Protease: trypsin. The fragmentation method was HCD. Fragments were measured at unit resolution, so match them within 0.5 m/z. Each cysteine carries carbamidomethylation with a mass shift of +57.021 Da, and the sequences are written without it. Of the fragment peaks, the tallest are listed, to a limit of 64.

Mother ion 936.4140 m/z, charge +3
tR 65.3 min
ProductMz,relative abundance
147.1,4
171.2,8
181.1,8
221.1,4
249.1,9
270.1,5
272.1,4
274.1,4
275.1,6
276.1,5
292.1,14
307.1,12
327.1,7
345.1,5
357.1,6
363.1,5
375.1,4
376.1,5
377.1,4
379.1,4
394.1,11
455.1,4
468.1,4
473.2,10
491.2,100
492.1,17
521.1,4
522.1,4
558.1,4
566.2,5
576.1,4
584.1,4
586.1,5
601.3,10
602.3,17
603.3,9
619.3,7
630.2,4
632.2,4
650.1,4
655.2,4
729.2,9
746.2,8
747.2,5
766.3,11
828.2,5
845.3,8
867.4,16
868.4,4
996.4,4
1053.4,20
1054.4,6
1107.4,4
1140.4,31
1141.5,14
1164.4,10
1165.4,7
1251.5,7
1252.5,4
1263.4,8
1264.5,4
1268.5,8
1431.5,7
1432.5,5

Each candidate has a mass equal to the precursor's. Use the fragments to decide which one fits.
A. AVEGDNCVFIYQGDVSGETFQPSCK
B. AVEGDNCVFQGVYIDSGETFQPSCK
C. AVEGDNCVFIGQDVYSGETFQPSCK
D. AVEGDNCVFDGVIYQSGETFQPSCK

D = AVEGDNCVFDGVIYQSGETFQPSCK. Counting the matched b and y ions gives 16 for A, 15 for B, 15 for C and 20 for D.

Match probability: 0.99
Peak labels:
147.1 → y1
307.1 → y2
394.1 → y3
491.2 → y4
619.3 → y5
766.3 → y6
867.4 → y7
996.4 → y8
1053.4 → y9
1140.4 → y10
1268.5 → y11
1431.5 → y12
171.2 → b2
357.1 → b4
586.1 → b6
746.2 → b7
845.3 → b8
1107.4 → b10
1164.4 → b11
1263.4 → b12
632.2 → b12++
376.1 → y3-H2O
473.2 → y4-H2O
601.3 → y5-H2O
602.3 → y5-NH3
729.2 → b7-NH3
828.2 → b8-NH3
272.1 → a3
558.1 → a6
492.1 → y4 iso1
603.3 → y5-NH3 iso1
747.2 → b7 iso1
868.4 → y7 iso1
1054.4 → y9 iso1
1141.5 → y10 iso1
1165.4 → b11 iso1
1264.5 → b12 iso1
1432.5 → y12 iso1